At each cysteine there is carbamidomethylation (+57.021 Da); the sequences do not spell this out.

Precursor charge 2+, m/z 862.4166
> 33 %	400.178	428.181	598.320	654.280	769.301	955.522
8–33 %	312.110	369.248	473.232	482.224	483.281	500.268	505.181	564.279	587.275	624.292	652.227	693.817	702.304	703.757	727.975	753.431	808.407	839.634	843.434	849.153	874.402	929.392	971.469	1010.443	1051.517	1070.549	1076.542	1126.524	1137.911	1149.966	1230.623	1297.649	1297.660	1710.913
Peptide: VVAVNDPFIDPEYM(ox)V
How sure: medium
Could also be: VVAVNDPFIDP(ox)EYMV (very low)
Protein: Glyceraldehyde-3-phosphate dehydrogenase, testis-specific (Gapdhs, Q64467) | Location: 133-147 | Protein's organism: Mus musculus | Measured neutral mass: 1722.819 Da
Annotated peaks for the leading candidate: 369.248: b4, 400.178: int. AVND, 428.181: y3, 598.320: b6, 654.280: y5, 769.301: y6, 955.522: b9, 1070.549: b10, 1126.524: y9

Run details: Sampled organism(s): Mus musculus. Conditions of this sample: material: sperm from caudal epididymis; time: 8 weeks old; multiplexed genotypes: Tmem232 knockout and wild type. Proteins were proteolysed with trypsin. Instrument = timsTOF Pro. Processing: isotope clusters collapsed and converted to charge 1; other peaks left as measured.